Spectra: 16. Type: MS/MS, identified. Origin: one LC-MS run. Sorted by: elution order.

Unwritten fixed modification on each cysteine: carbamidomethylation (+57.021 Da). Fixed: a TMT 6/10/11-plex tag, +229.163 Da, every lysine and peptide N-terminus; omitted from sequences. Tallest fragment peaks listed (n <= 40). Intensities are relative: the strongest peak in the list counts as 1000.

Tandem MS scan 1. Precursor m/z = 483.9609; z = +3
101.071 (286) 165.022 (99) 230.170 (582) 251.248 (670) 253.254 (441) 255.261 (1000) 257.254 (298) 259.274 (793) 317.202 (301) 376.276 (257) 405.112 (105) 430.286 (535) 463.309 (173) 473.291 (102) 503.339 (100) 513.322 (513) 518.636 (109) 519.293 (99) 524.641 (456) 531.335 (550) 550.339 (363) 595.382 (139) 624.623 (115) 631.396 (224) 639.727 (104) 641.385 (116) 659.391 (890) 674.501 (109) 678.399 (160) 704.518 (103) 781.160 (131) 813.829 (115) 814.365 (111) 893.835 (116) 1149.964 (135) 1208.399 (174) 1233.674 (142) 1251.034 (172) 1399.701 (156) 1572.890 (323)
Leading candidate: SITQIQSSK (confident)
Precursor error: +0.3 ppm
Fragment annotation: 376.276 (y1), 463.309 (y2), 550.339 (y3), 678.399 (y4), 317.202 (b1), 430.286 (b2), 531.335 (b3), 659.391 (b4), 513.322 (b3-H2O), 641.385 (b4-H2O), 503.339 (a3), 631.396 (a4), 101.071 (immonium Q), 230.170 (whole tag)

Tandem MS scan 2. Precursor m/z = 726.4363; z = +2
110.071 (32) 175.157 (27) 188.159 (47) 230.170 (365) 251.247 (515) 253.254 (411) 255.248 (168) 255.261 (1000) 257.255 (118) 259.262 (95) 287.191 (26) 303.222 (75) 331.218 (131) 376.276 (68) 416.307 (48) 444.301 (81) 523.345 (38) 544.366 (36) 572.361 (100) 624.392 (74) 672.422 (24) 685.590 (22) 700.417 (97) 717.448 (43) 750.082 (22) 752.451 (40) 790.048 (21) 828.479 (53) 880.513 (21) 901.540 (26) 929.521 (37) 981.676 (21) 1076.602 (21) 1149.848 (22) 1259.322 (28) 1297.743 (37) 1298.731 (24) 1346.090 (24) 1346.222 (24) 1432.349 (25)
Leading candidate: TLQQQTFK (confident)
Precursor error: +2.1 ppm
Fragment annotation: 376.276 (y1), 523.345 (y2), 624.392 (y3), 752.451 (y4), 880.513 (y5), 331.218 (b1), 444.301 (b2), 572.361 (b3), 700.417 (b4), 828.479 (b5), 929.521 (b6), 1076.602 (b7), 303.222 (a1), 416.307 (a2), 544.366 (a3), 672.422 (a4), 230.170 (whole tag)

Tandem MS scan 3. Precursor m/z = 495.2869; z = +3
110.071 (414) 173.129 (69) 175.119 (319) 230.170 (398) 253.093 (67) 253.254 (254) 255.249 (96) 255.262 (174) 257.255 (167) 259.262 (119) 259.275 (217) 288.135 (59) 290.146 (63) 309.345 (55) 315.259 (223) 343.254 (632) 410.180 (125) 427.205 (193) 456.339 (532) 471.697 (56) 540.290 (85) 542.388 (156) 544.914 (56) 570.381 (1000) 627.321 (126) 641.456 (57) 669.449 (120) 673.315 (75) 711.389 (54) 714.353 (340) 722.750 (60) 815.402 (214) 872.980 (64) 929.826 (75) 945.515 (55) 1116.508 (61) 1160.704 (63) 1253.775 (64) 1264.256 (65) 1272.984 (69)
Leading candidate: IINVTSSLHDR (confident)
Precursor error: +2.1 ppm
Fragment annotation: 175.119 (y1), 290.146 (y2), 427.205 (y3), 540.290 (y4), 627.321 (y5), 714.353 (y6), 815.402 (y7), 343.254 (b1), 456.339 (b2), 570.381 (b3), 669.449 (b4), 410.180 (y3-NH3), 315.259 (a1), 542.388 (a3), 641.456 (a4), 253.093 (HD internal), 110.071 (immonium H), 230.170 (whole tag)

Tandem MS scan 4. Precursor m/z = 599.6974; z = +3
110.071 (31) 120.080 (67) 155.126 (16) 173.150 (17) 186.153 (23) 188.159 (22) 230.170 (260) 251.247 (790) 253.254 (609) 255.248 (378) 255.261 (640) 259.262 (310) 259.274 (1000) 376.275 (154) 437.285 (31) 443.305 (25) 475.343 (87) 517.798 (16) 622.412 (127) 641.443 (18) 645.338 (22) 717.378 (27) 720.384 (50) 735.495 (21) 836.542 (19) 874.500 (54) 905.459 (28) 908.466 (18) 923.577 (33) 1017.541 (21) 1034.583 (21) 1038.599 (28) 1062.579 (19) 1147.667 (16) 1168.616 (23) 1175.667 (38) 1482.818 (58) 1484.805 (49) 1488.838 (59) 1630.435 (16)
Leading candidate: GKDDSTLFVK (fairly confident)
Precursor error: +2.9 ppm
Fragment annotation: 376.275 (y1), 475.343 (y2), 622.412 (y3), 735.495 (y4), 836.542 (y5), 923.577 (y6), 1038.599 (y7), 874.500 (b4), 1062.579 (b6), 1175.667 (b7), 1034.583 (a6), 1147.667 (a7), 120.080 (immonium F), 230.170 (whole tag)

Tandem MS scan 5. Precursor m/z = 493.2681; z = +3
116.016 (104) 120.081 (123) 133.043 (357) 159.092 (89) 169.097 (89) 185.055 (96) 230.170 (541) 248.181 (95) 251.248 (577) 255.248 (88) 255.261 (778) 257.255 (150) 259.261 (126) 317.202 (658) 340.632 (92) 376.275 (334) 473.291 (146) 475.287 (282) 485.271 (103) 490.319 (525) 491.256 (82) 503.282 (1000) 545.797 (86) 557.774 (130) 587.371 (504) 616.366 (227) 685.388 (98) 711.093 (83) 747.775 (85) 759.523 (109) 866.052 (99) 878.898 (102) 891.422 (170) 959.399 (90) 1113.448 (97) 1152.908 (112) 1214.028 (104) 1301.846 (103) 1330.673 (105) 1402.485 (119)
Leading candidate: SWICDPNK (confident)
Precursor error: +1.6 ppm
Fragment annotation: 376.275 (y1), 490.319 (y2), 587.371 (y3), 317.202 (b1), 503.282 (b2), 616.366 (b3), 891.422 (b5), 473.291 (y2-NH3), 485.271 (b2-H2O), 475.287 (a2), 133.043 (immonium C(cam)), 159.092 (immonium W), 230.170 (whole tag)

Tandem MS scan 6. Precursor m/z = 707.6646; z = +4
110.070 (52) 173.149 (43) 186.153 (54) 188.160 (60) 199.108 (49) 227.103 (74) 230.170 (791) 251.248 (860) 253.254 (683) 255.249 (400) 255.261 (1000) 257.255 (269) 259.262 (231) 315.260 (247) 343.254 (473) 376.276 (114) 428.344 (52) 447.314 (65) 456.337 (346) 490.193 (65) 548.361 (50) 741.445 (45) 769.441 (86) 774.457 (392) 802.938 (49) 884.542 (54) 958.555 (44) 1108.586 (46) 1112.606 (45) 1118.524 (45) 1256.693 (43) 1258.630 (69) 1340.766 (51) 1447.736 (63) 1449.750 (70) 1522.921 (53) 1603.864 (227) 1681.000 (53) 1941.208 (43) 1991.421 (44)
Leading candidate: LLPEGGAKPYNDLARPETAK (fairly confident)
Precursor error: +2.9 ppm
Fragment annotation: 376.276 (y1), 447.314 (y2), 548.361 (y3), 774.457 (y5), 1603.864 (y12), 343.254 (b1), 456.337 (b2), 315.260 (a1), 428.344 (a2), 490.193 (PYND internal), 769.441 (PEGGAK internal), 230.170 (whole tag)

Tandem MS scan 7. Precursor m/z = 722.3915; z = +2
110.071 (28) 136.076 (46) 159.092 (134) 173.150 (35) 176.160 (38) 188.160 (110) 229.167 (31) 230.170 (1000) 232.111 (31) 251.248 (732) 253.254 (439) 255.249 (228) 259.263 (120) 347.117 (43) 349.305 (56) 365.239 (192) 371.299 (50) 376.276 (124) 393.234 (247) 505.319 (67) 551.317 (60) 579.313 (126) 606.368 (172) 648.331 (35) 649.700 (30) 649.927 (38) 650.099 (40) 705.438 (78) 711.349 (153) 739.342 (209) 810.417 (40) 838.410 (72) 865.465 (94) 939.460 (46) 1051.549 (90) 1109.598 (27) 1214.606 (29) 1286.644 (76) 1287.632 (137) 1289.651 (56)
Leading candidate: YWCVTEK (confident)
Precursor error: +3.5 ppm
Fragment annotation: 376.276 (y1), 505.319 (y2), 606.368 (y3), 705.438 (y4), 865.465 (y5), 1051.549 (y6), 393.234 (b1), 579.313 (b2), 739.342 (b3), 838.410 (b4), 939.460 (b5), 365.239 (a1), 551.317 (a2), 711.349 (a3), 810.417 (a4), 136.076 (immonium Y), 159.092 (immonium W), 230.170 (whole tag)

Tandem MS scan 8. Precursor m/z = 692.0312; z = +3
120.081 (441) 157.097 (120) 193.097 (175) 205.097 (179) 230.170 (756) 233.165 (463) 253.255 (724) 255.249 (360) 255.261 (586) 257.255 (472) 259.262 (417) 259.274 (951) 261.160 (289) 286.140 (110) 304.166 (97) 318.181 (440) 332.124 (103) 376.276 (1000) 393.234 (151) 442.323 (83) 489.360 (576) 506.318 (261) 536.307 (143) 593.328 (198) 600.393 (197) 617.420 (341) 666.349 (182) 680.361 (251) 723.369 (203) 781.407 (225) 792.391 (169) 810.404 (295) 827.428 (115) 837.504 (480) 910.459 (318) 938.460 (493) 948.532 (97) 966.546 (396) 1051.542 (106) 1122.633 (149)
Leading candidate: YICGSQLLETSGCK (confident)
Precursor error: +3.7 ppm
Fragment annotation: 376.276 (y1), 536.307 (y2), 593.328 (y3), 680.361 (y4), 781.407 (y5), 910.459 (y6), 393.234 (b1), 506.318 (b2), 666.349 (b3), 723.369 (b4), 810.404 (b5), 938.460 (b6), 1051.542 (b7), 792.391 (b5-H2O), 230.170 (whole tag)

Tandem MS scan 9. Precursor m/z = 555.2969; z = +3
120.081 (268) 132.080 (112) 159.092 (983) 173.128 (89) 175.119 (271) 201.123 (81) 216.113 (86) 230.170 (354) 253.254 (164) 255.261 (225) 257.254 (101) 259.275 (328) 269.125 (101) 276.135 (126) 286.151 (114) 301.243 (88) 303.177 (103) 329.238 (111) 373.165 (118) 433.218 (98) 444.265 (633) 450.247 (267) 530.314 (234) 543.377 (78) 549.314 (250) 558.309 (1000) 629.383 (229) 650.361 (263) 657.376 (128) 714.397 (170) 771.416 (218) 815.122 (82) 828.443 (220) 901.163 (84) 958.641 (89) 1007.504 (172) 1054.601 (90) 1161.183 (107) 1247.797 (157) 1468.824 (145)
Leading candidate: VDNVGGGWTVFQR (confident)
Precursor error: +0.5 ppm
Fragment annotation: 175.119 (y1), 303.177 (y2), 450.247 (y3), 549.314 (y4), 650.361 (y5), 1007.504 (y9), 329.238 (b1), 444.265 (b2), 558.309 (b3), 657.376 (b4), 714.397 (b5), 771.416 (b6), 828.443 (b7), 286.151 (y2-NH3), 433.218 (y3-NH3), 301.243 (a1), 530.314 (a3), 629.383 (a4), 173.128 (TV-CO internal), 201.123 (TV internal), 276.135 (FQ internal), 120.081 (immonium F), 159.092 (immonium W), 230.170 (whole tag)

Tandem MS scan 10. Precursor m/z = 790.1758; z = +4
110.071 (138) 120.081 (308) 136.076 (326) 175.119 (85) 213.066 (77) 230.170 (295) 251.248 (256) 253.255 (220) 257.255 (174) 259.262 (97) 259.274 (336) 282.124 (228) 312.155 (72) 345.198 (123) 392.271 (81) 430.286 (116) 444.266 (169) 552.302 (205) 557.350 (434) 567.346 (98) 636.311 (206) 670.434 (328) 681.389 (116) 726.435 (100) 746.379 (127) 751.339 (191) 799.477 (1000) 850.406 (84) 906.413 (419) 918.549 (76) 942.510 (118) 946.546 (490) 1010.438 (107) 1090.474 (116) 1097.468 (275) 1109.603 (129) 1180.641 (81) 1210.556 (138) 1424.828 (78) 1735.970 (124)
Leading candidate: ISHGGITDGKPVDLVLSCVDNFEAR (confident)
Precursor error: +3.1 ppm
Fragment annotation: 175.119 (y1), 636.311 (y5), 751.339 (y6), 850.406 (y7), 1010.438 (y8), 1097.468 (y9), 1210.556 (y10), 430.286 (b2), 567.346 (b3), 681.389 (b5), 1424.828 (b10), 1735.970 (b13), 312.155 (PVD internal), 110.071 (immonium H), 120.081 (immonium F), 230.170 (whole tag)

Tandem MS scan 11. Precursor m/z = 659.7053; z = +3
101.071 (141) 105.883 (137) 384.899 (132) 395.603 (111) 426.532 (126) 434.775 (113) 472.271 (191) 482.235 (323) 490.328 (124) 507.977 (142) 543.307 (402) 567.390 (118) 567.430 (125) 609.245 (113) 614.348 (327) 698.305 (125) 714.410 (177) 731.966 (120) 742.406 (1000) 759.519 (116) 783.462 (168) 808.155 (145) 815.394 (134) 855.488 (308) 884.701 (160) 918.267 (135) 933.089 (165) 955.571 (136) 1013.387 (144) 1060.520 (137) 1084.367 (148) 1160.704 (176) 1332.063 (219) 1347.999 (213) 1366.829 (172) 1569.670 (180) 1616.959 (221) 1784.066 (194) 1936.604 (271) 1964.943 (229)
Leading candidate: QNAAQIVIVLTDGYSR (fairly confident)
Precursor error: +2.4 ppm
Fragment annotation: 482.235 (y4), 698.305 (y6), 472.271 (b2), 543.307 (b3), 614.348 (b4), 742.406 (b5), 855.488 (b6), 714.410 (a5), 101.071 (immonium Q)

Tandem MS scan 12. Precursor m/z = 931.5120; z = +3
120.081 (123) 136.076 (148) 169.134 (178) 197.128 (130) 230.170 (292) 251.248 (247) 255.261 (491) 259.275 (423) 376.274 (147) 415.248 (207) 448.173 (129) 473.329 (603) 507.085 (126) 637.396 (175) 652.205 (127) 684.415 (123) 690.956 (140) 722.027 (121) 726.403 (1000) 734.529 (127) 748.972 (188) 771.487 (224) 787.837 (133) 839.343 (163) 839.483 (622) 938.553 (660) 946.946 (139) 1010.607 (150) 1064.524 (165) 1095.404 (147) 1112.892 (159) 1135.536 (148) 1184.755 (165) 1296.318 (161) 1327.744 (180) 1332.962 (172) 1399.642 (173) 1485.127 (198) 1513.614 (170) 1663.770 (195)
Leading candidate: ANPVDLVPVSETEIQATYYPK (fairly confident)
Precursor error: +3.3 ppm
Fragment annotation: 376.274 (y1), 473.329 (y2), 415.248 (b2), 726.403 (b5), 839.483 (b6), 938.553 (b7), 136.076 (immonium Y), 230.170 (whole tag)

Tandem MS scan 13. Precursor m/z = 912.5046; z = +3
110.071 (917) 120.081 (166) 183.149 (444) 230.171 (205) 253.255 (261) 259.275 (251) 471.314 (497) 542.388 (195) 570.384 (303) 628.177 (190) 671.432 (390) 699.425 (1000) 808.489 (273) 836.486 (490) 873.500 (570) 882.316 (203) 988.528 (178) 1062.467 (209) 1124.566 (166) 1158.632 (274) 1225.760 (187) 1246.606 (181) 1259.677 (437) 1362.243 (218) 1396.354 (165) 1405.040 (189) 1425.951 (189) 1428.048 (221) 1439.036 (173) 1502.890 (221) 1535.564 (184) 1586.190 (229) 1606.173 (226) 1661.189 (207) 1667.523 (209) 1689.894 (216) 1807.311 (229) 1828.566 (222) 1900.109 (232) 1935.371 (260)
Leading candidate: LQVEHPITESITGIDIVNQMIR (fairly confident)
Precursor error: +1.1 ppm
Fragment annotation: 873.500 (y7), 988.528 (y8), 1158.632 (y10), 1259.677 (y11), 1689.894 (y15), 471.314 (b2), 570.384 (b3), 699.425 (b4), 836.486 (b5), 542.388 (a3), 671.432 (a4), 808.489 (a5), 110.071 (immonium H), 230.171 (whole tag)

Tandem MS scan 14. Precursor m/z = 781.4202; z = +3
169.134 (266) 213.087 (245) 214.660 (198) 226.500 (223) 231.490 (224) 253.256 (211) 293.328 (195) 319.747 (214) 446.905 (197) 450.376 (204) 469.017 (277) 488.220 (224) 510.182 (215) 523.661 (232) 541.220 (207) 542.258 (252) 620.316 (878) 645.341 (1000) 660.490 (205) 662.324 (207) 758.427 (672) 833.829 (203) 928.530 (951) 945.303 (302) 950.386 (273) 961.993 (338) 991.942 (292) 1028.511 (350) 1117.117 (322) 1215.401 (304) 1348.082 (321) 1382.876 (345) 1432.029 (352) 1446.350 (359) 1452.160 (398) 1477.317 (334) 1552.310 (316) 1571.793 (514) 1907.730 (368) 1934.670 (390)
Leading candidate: QTGELIGLLCPVPDPFNSR (fairly confident)
Precursor error: +3.6 ppm
Fragment annotation: 620.316 (y5), 1028.511 (y9), 645.341 (b4), 758.427 (b5), 928.530 (b7)

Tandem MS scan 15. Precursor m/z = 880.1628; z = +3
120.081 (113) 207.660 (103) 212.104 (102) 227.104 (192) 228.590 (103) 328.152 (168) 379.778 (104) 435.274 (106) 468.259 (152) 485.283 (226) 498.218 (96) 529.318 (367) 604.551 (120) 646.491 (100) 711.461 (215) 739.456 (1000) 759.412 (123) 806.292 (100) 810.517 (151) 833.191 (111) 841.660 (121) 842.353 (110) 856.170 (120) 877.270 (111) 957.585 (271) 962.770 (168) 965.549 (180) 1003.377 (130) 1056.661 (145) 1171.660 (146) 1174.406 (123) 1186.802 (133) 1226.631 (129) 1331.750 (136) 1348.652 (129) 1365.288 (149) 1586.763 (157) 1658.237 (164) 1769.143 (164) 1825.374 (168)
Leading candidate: IGEPLPETSTVNDVFLVIPNVR (fairly confident)
Precursor error: +3.2 ppm
Fragment annotation: 485.283 (y4), 810.517 (y7), 957.585 (y8), 1056.661 (y9), 529.318 (b3), 739.456 (b5), 965.549 (b7), 468.259 (y4-NH3), 711.461 (a5), 212.104 (PN internal), 227.104 (EP internal), 328.152 (PET internal), 120.081 (immonium F)

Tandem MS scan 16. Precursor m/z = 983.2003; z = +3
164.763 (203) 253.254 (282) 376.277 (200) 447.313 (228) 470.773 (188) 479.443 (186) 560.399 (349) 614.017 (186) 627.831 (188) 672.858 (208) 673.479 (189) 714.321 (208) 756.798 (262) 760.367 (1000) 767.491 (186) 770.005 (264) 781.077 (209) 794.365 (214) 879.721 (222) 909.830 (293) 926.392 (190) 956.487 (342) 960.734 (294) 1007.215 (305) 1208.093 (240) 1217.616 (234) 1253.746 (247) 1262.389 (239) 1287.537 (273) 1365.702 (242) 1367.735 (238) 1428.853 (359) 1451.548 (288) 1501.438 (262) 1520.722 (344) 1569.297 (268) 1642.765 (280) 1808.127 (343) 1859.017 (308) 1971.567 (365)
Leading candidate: ASQEDPVSSFNQVSNLAEAAILAK (fairly confident)
Precursor error: +2.9 ppm
Fragment annotation: 376.277 (y1), 447.313 (y2), 560.399 (y3), 673.479 (y4), 1428.853 (y12), 760.367 (b5), 956.487 (b7)

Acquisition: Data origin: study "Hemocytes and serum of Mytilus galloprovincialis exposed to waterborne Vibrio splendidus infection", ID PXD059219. Sample from Mytilus galloprovincialis. Sample details: run type: fraction series; material: hemocytes; tmt mix: 5 control and 5 Vibrio splendidus infected pools; fraction: high pH fraction 6. The peptides result from digestion with trypsin. Source instrument: LTQ Orbitrap Elite.